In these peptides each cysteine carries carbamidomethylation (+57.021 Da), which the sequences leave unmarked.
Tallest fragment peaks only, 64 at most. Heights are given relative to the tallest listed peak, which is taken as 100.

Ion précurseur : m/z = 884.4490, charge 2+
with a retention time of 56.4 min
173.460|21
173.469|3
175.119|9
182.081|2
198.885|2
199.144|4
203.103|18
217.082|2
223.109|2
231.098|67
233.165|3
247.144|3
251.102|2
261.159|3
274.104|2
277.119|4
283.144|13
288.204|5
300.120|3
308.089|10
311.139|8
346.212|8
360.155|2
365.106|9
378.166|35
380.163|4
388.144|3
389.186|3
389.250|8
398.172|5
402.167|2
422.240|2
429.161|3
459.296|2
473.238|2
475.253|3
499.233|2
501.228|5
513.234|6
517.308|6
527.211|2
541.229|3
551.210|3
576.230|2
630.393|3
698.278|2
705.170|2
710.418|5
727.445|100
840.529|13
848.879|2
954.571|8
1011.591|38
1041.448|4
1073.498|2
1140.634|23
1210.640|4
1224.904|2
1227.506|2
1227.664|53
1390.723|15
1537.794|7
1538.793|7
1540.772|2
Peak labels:
* 175.12 = y1
* 288.20 = y2
* 389.25 = y3
* 517.31 = y4
* 630.39 = y5
* 727.45 = y6
* 840.53 = y7
* 954.57 = y8
* 1011.59 = y9
* 1140.63 = y10
* 1227.66 = y11
* 1390.72 = y12
* 1537.79 = y13
* 231.10 = b2
* 378.17 = b3
* 541.23 = b4
* 1041.45 = b9
* 710.42 = y6-17
* 1210.64 = y11-17
* 360.16 = b3-18
* 203.10 = a2
* 513.23 = a4
* 217.08 = int(SE)
* 223.11 = int(YS-28)
* 251.10 = int(YS)
* 274.10 = int(SEG)
* 277.12 = int(EF)
* 283.14 = int(FY-28)
* 311.14 = int(FY)
* 380.16 = int(FYS-18)
* 388.14 = int(SEGN)
* 398.17 = int(FYS)
* 527.21 = int(EFYS)
* 1538.79 = y13 iso1
Call: TEFYSEGNIPLQTLR
Confidence in the match: 99%
Not ruled out: n/a
Modifications: none; Calculated monoisotopic mass: 1766.8839 Da; Mass error: -0.3 ppm; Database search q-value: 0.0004; Observed mass: 1766.883 Da; Residues the ladder does not order: T1-E2

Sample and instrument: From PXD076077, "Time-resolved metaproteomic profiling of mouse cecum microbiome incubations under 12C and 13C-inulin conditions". Digestion protease: trypsin. The fragmentation method was HCD, and the measurements were made on Orbitrap Fusion.